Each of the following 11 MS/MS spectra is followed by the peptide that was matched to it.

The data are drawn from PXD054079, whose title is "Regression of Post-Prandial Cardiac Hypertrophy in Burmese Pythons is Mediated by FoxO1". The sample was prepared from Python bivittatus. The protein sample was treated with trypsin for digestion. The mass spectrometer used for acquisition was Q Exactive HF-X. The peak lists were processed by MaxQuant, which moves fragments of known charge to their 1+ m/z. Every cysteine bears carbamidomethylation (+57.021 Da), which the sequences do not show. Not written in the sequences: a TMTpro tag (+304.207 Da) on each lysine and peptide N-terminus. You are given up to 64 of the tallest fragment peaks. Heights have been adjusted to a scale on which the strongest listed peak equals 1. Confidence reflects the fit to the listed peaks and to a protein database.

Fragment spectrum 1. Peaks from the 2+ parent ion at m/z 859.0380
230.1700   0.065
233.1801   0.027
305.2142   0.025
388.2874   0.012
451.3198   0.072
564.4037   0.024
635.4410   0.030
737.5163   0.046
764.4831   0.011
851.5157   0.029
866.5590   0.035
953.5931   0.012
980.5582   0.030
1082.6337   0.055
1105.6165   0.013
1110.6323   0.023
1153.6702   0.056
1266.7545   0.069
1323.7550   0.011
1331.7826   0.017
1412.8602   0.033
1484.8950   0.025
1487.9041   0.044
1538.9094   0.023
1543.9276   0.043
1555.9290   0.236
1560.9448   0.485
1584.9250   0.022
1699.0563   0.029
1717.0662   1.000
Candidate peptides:
1. KESEALK, probability 99%
Modified residues: only the fixed ones
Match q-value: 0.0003
What each peak is: {"305.2142": "cleaved tag", "451.3198": "y1", "564.4037": "y2", "635.4410": "y3", "737.5163": "b1", "764.4831": "y4", "851.5157": "y5", "866.5590": "b2", "953.5931": "b3", "980.5582": "y6", "1082.6337": "b4", "1153.6702": "b5", "1266.7545": "b6", "1717.0662": "p"}

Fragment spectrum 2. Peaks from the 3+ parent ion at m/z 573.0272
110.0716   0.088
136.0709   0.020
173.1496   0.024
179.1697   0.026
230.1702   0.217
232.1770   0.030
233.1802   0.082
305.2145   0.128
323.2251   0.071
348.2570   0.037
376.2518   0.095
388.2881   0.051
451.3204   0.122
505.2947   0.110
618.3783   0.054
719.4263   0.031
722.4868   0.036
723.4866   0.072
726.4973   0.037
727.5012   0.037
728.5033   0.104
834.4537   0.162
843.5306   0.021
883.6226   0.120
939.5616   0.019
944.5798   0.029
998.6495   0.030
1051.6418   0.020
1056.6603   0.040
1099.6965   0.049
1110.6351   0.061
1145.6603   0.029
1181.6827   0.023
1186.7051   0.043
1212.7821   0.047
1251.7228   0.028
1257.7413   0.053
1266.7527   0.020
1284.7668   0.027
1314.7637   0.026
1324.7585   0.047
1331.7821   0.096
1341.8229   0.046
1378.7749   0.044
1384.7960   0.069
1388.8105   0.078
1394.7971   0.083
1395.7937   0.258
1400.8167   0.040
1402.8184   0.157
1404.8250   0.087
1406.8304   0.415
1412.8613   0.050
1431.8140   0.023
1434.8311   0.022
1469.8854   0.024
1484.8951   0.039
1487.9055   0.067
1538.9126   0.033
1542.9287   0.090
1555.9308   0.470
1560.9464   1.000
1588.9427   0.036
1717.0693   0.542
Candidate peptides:
1. AELTDKK, probability 99%
Modified residues: only the fixed ones
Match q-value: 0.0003
What each peak is: {"305.2145": "cleaved tag", "348.2570": "a1", "376.2518": "b1", "451.3204": "y1", "505.2947": "b2", "618.3783": "b3", "719.4263": "b4", "834.4537": "b5", "883.6226": "y2", "998.6495": "y3", "1099.6965": "y4", "1212.7821": "y5", "1266.7527": "b6", "1341.8229": "y6", "1717.0693": "p"}

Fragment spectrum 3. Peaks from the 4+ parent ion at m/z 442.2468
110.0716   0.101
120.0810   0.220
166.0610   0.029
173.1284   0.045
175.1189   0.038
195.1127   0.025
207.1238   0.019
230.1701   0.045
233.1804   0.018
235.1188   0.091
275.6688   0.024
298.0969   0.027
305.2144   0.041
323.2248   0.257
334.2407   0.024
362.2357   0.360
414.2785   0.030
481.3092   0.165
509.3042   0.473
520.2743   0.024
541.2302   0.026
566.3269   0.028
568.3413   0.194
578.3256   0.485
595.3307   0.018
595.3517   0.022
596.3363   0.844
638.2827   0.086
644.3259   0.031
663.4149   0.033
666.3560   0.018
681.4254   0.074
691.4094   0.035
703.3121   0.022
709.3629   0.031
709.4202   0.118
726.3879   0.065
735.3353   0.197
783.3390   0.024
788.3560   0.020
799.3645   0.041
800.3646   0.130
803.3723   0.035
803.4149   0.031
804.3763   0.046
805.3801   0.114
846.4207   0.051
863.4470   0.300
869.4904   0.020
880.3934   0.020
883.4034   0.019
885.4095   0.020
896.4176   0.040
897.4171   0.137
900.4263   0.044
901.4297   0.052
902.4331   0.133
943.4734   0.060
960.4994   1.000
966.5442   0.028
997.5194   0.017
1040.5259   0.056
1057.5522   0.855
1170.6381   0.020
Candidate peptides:
1. GFSILDPTRWNR, probability 90%
Modified residues: only the fixed ones
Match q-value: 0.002
What each peak is: {"120.0810": "F immonium", "175.1189": "y1", "305.2144": "cleaved tag", "334.2407": "a1", "362.2357": "b1", "481.3092": "a2", "509.3042": "b2", "520.2743": "y8-H2O²⁺", "568.3413": "a3", "578.3256": "b3-H2O", "596.3363": "b3", "681.4254": "a4", "691.4094": "b4-H2O", "709.4202": "b4", "1040.5259": "y8-NH3", "1057.5522": "y8", "1170.6381": "y9"}

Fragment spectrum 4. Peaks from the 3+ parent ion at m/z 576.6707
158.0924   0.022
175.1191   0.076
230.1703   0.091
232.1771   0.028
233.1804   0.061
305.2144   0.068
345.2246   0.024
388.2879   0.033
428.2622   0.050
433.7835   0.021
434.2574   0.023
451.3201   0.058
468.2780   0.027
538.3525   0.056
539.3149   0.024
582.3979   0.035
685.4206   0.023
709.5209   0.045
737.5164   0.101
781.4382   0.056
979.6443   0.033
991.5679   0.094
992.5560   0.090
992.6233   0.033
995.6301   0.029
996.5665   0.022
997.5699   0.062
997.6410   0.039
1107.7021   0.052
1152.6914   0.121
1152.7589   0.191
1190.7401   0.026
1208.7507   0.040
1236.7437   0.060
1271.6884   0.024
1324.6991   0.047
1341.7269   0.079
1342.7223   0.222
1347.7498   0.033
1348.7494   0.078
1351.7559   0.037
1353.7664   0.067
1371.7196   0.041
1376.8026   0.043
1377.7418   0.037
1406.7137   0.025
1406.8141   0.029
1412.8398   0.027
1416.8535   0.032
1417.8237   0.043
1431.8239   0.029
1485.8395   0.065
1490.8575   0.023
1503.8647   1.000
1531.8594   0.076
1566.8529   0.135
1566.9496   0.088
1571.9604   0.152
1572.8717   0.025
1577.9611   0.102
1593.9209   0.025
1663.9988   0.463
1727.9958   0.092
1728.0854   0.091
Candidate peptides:
1. EKLQEM(+15.99)GLR, probability 90%
Modified residues: oxidation on M6
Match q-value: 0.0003
What each peak is: {"158.0924": "y1-NH3", "175.1191": "y1", "305.2144": "cleaved tag", "345.2246": "y3", "428.2622": "y4-CH4SO", "433.7835": "b2²⁺", "434.2574": "b1", "979.6443": "b3", "1107.7021": "b4", "1208.7507": "a5", "1236.7437": "b5", "1376.8026": "b7-CH4SO", "1727.9958": "p"}

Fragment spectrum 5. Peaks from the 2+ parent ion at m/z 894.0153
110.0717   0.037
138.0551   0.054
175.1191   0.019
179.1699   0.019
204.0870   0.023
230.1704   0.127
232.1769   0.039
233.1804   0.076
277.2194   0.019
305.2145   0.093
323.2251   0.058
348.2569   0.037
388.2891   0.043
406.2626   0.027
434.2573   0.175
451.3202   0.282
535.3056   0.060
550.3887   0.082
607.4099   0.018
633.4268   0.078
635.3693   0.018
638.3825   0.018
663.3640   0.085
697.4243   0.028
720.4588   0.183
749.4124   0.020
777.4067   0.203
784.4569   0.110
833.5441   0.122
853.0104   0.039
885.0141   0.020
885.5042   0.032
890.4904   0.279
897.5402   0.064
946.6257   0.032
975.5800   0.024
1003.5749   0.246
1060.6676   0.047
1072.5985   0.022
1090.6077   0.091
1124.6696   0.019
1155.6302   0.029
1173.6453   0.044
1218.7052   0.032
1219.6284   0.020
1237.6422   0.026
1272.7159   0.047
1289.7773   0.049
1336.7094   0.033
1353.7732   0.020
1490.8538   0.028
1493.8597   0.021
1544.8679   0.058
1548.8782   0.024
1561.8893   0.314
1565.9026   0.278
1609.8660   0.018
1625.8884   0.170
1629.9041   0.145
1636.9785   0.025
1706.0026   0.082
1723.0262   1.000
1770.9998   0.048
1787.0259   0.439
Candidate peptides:
1. ETQNIISM(+15.99)VK, probability 99%
Modified residues: oxidation on M8
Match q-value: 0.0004
What each peak is: {"305.2145": "cleaved tag", "406.2626": "a1", "434.2573": "b1", "451.3202": "y1", "535.3056": "b2", "550.3887": "y2", "633.4268": "y3-CH4SO", "635.3693": "a3", "663.3640": "b3", "697.4243": "y3", "720.4588": "y4-CH4SO", "749.4124": "a4", "777.4067": "b4", "784.4569": "y4", "833.5441": "y5-CH4SO", "885.0141": "p-H2O²⁺", "885.5042": "p-NH3²⁺", "890.4904": "b5", "897.5402": "y5", "946.6257": "y6-CH4SO", "975.5800": "a6", "1003.5749": "b6", "1060.6676": "y7-CH4SO", "1072.5985": "b7-H2O", "1090.6077": "b7", "1124.6696": "y7", "1173.6453": "b8-CH4SO", "1219.6284": "b8-H2O", "1237.6422": "b8", "1272.7159": "b9-CH4SO", "1289.7773": "y9-CH4SO", "1336.7094": "b9", "1353.7732": "y9", "1787.0259": "p"}

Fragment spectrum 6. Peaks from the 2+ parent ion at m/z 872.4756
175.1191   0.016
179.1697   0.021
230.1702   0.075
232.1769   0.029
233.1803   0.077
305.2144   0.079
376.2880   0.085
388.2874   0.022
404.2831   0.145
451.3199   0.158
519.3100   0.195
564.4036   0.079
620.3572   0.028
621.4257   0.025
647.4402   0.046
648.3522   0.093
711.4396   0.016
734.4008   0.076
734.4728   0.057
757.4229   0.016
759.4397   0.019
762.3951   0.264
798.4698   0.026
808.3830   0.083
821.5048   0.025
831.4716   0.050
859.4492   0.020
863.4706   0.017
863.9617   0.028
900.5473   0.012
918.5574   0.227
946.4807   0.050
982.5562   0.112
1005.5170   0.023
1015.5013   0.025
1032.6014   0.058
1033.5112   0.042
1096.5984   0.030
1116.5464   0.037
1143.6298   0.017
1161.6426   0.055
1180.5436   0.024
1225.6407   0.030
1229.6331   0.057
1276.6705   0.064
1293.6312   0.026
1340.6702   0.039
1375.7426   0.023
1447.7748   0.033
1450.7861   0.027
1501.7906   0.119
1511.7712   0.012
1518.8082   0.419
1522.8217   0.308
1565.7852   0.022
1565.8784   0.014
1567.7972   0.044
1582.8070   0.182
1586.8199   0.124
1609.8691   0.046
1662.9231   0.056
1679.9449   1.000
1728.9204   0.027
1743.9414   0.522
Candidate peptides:
1. VDENPSSM(+15.99)LK, probability 99%
Modified residues: oxidation on M8
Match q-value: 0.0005
What each peak is: {"305.2144": "cleaved tag", "376.2880": "a1", "404.2831": "b1", "451.3199": "y1", "519.3100": "b2", "564.4036": "y2", "620.3572": "a3", "647.4402": "y3-CH4SO", "648.3522": "b3", "711.4396": "y3", "734.4008": "a4", "734.4728": "y4-CH4SO", "762.3951": "b4", "798.4698": "y4", "821.5048": "y5-CH4SO", "859.4492": "b5", "863.4706": "p-H2O²⁺", "863.9617": "p-NH3²⁺", "918.5574": "y6-CH4SO", "946.4807": "b6", "982.5562": "y6", "1005.5170": "a7", "1015.5013": "b7-H2O", "1032.6014": "y7-CH4SO", "1033.5112": "b7", "1096.5984": "y7", "1116.5464": "b8-CH4SO", "1161.6426": "y8-CH4SO", "1180.5436": "b8", "1225.6407": "y8", "1229.6331": "b9-CH4SO", "1276.6705": "y9-CH4SO", "1293.6312": "b9", "1340.6702": "y9", "1743.9414": "p"}

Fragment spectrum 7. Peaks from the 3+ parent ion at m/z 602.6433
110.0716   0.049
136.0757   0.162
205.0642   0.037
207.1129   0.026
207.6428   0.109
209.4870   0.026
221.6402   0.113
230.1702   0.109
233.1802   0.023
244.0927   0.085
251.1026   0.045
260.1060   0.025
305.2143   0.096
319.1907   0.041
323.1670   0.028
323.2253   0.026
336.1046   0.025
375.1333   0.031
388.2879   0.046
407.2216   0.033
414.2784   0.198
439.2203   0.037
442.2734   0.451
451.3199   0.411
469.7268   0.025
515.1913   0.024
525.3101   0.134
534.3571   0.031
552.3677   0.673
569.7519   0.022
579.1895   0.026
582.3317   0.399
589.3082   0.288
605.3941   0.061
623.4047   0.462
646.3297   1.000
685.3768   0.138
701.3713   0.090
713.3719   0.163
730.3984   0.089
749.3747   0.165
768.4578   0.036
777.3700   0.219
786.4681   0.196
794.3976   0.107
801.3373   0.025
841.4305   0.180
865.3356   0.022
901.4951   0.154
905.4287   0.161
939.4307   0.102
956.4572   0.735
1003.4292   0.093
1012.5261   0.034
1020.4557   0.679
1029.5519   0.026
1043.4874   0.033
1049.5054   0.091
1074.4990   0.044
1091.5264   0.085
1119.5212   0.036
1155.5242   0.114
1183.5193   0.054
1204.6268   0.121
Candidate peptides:
1. HM(+15.99)GMQDYATK, probability 99%
Modified residues: oxidation on M2
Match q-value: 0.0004
What each peak is: {"110.0716": "H immonium", "136.0757": "Y immonium", "205.0642": "internal-M(+15.99)G", "221.6402": "b1²⁺", "244.0927": "internal-QD", "260.1060": "internal-MQ", "305.2143": "cleaved tag", "336.1046": "internal-M(+15.99)GM", "375.1333": "internal-MQD", "414.2784": "a1", "442.2734": "b1", "451.3199": "y1", "525.3101": "b2-CH4SO", "534.3571": "y2-H2O", "552.3677": "y2", "582.3317": "b3-CH4SO", "589.3082": "b2", "605.3941": "y3-H2O", "623.4047": "y3", "646.3297": "b3", "713.3719": "b4-CH4SO", "749.3747": "a4", "768.4578": "y4-H2O", "777.3700": "b4", "786.4681": "y4", "841.4305": "b5-CH4SO", "901.4951": "y5", "905.4287": "b5", "956.4572": "b6-CH4SO", "1003.4292": "b6-NH3", "1012.5261": "y6-NH3", "1020.4557": "b6", "1029.5519": "y6", "1119.5212": "b7-CH4SO", "1155.5242": "a7", "1183.5193": "b7"}

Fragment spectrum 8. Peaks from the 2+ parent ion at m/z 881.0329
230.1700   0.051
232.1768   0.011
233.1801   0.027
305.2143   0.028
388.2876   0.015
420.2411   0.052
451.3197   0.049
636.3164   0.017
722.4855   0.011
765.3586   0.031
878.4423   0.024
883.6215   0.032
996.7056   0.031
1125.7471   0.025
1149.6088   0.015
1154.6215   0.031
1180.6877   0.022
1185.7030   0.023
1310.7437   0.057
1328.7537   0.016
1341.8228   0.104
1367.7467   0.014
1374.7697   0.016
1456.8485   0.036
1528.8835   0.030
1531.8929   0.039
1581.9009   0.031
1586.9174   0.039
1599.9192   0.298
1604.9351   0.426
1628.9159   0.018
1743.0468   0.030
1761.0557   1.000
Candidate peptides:
1. DETDLKK, probability 90%
Modified residues: only the fixed ones
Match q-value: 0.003
What each peak is: {"305.2143": "cleaved tag", "420.2411": "b1", "451.3197": "y1", "765.3586": "b4", "878.4423": "b5", "883.6215": "y2", "996.7056": "y3", "1310.7437": "b6", "1341.8228": "y6", "1761.0557": "p"}

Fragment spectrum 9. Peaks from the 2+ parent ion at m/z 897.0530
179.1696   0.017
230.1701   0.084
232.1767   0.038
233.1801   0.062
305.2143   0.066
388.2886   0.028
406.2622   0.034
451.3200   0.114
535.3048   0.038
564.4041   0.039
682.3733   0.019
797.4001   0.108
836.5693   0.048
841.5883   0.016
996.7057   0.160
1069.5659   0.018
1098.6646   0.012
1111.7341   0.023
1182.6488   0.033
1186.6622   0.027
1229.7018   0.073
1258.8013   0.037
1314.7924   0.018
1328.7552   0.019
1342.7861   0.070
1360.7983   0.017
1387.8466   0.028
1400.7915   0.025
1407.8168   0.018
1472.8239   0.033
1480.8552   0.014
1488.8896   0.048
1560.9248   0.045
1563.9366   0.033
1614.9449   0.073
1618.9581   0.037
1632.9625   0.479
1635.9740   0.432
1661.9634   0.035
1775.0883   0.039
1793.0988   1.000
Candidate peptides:
1. TEFDKLK, probability 99%
Modified residues: only the fixed ones
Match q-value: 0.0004
What each peak is: {"305.2143": "cleaved tag", "406.2622": "b1", "451.3200": "y1", "535.3048": "b2", "564.4041": "y2", "682.3733": "b3", "797.4001": "b4", "996.7057": "y3", "1111.7341": "y4", "1229.7018": "b5", "1258.8013": "y5", "1314.7924": "a6", "1342.7861": "b6", "1387.8466": "y6", "1793.0988": "p"}

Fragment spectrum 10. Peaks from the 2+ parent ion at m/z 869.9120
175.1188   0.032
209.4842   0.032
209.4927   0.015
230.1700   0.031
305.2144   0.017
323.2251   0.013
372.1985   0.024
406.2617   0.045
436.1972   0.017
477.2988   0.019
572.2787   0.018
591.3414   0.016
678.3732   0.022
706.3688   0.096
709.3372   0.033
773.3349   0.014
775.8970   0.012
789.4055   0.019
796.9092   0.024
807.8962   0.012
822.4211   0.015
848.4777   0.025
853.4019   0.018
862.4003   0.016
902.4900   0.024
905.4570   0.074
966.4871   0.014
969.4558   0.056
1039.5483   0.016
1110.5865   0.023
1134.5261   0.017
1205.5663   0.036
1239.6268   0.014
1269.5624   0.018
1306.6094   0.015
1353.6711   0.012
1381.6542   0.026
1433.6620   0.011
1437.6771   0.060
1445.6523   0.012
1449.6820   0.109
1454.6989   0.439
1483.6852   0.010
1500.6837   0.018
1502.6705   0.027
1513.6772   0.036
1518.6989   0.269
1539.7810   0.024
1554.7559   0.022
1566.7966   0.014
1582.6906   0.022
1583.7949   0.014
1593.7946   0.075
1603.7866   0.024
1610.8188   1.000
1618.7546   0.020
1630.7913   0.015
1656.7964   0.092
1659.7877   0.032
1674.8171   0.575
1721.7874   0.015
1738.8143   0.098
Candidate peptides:
1. TANDM(+15.99)IHAENM(+15.99)R, probability 90%
Modified residues: oxidation on M5 and oxidation on M11
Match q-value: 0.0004
What each peak is: {"175.1188": "y1", "305.2144": "cleaved tag", "372.1985": "y3-CH4SO", "406.2617": "b1", "436.1972": "y3", "477.2988": "b2", "572.2787": "y5-CH4SO", "591.3414": "b3", "678.3732": "a4", "706.3688": "b4", "709.3372": "b10²⁺", "773.3349": "y6", "789.4055": "b5-CH4SO", "822.4211": "y7-CH4SO", "853.4019": "b5", "902.4900": "b6-CH4SO", "966.4871": "b6", "969.4558": "y8-CH4SO", "1039.5483": "b7-CH4SO", "1110.5865": "b8-CH4SO", "1239.6268": "b9-CH4SO", "1269.5624": "y11-CH4SO", "1353.6711": "b10-CH4SO", "1738.8143": "p"}

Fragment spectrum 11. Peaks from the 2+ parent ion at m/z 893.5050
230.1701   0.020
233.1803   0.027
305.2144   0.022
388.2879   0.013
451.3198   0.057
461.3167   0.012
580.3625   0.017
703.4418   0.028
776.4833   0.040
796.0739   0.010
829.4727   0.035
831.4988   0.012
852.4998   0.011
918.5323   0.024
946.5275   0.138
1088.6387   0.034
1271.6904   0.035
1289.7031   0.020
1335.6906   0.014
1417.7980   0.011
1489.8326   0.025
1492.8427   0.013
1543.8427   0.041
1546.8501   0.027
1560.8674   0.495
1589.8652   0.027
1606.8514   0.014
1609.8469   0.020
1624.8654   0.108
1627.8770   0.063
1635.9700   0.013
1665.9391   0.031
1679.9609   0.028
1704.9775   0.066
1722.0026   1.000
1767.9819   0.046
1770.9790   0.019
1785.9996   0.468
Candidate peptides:
1. RIEQDM(+15.99)IEK, probability 90%
Modified residues: oxidation on M6
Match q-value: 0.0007
What each peak is: {"305.2144": "cleaved tag", "451.3198": "y1", "461.3167": "b1", "580.3625": "y2", "703.4418": "b3", "776.4833": "y4-CH4SO", "831.4988": "b4", "918.5323": "a5", "946.5275": "b5", "1271.6904": "b8-CH4SO", "1335.6906": "b8", "1785.9996": "p"}